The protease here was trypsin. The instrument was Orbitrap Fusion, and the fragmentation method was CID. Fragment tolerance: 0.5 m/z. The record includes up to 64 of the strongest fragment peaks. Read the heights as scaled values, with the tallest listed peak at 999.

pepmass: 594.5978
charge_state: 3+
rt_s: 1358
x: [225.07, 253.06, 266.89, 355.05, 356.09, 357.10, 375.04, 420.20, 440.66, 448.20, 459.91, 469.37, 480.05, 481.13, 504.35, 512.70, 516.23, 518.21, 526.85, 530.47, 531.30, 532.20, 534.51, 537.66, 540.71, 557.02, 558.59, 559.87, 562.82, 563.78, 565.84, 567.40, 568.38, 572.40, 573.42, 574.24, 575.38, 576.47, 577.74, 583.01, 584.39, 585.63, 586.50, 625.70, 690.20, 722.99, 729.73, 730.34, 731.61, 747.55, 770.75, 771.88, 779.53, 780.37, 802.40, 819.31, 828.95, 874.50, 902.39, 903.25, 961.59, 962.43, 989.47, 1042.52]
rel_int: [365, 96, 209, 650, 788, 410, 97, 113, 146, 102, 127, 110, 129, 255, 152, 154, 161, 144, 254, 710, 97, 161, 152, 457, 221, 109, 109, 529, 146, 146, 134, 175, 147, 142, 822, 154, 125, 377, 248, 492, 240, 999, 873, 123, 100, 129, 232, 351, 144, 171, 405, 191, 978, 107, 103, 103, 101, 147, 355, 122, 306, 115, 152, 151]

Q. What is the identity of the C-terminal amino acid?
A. Lysine, K.

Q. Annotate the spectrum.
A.
420.20 y4
583.01 y5 +Y
730.34 y6 +F
902.39 y8 +GD
989.47 y9 +S
625.70 y11^2 +M(ox)N
729.73 y13^2 +AH
779.53 y14^2 +V
565.84 y15^3 +H
225.07 b2 +SH
532.20 b5 +VAH
266.89 b5^2
440.66 b8^2 +M(ox)NS
469.37 b9^2 +G
526.85 b10^2 +D
903.25 y8 iso1

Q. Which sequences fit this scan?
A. SHVAHM(ox)NSGDFYGSEK
Assignment confidence: 0.99